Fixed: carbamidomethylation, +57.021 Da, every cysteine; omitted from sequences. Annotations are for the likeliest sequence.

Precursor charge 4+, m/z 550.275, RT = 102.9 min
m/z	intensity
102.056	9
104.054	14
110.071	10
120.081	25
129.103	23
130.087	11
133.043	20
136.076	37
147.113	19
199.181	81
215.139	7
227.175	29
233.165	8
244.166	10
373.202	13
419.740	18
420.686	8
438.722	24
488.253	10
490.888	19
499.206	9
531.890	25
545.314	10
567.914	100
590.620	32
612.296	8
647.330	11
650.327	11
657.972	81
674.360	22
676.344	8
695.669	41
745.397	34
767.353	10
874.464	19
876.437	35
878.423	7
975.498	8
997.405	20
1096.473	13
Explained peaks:
y(1): 147.11
y(4): 545.31
y(5): 674.36
y(6): 745.40
y(6) 2+: 373.20
y(7): 876.44
y(7) 2+: 438.72
y(8): 975.50
y(8) 2+: 488.25
y(14) 3+: 590.62
y(16) 3+: 657.97
y(17) 3+: 695.67
b(2): 227.18
b(10) 2+: 612.30
y(1)-H2O: 129.10
y(1)-NH3: 130.09
a(2): 199.18
Imm-E: 102.06
Imm-M: 104.05
Imm-Y: 136.08
Likeliest peptide: ILSDMRSQYEVMAEQNRK [confident, 99%]
Mods: none
Formula: C91H152N28O31S2
Explained intensity: 60%
Bond coverage: 9 of 17
Protein: Keratin, type I cytoskeletal 19 (KRT19, P08727)
Location: 248-265
Protein's organism: Homo sapiens
Precursor neutral mass: 2197.071 Da
Order not fixed by the main ion series: S3-D4, M5-E10, Q15-R17

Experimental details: The sample analysed here came from Homo sapiens. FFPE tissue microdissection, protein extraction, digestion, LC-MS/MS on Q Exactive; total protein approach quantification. Sample conditions: material: colorectal tissue, microdissected cells (FFPE); clinical group: normal mucosa. Digested with trypsin. The method of fragmentation was HCD.